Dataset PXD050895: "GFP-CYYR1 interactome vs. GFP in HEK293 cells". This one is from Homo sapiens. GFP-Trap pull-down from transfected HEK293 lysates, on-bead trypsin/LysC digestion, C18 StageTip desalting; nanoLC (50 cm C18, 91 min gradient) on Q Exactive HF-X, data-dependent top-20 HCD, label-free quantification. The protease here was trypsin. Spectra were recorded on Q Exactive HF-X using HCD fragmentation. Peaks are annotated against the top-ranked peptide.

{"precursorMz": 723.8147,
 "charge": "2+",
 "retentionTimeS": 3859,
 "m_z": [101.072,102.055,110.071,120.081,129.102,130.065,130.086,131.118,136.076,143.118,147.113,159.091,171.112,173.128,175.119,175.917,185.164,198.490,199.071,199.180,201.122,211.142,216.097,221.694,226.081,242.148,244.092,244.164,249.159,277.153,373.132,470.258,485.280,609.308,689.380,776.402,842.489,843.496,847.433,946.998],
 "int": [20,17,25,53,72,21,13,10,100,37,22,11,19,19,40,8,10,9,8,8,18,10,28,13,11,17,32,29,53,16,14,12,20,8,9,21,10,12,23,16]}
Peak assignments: y1 at 147.113; y2 at 244.164; y4 at 470.258; b2 at 244.092; b3 at 373.132; y1-H2O at 129.102; y1-NH3 at 130.086; y7-CH4SO at 847.433; b2-H2O at 226.081; a2 at 216.097; immonium E at 102.055; immonium F at 120.081; immonium Y at 136.076
Peptide candidates:
1. NEEYFM[Oxidation]FPEPK, probability 99%
Elemental formula: C67H91N13O21S
Calculated mass: 1445.6173 Da
Mass error: -1.7 ppm
Explained intensity: 48%
Bond coverage: 5 of 10
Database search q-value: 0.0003
From protein: Maternal embryonic leucine zipper kinase (MELK, Q14680)
Protein positions: 435-445
Observed mass: 1445.615 Da
Residues the ladder does not order: N1-E2, Y4-F7, P8-E9